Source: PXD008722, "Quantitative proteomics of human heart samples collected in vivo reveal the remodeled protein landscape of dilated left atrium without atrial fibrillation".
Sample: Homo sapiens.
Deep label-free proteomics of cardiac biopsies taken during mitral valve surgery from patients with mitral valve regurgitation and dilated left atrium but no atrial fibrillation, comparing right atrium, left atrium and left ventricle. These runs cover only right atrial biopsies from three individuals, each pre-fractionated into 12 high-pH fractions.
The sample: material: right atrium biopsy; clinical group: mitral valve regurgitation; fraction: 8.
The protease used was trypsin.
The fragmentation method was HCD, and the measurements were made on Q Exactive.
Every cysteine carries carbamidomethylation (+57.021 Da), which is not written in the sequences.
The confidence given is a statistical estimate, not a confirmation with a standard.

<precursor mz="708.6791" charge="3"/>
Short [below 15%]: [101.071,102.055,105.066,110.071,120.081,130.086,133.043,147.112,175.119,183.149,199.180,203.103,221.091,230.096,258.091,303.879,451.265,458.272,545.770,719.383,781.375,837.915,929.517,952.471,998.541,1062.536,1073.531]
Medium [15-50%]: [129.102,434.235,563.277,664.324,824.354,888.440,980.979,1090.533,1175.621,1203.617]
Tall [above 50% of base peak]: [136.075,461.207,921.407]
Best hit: none found
Neutral mass: 2123.015 Da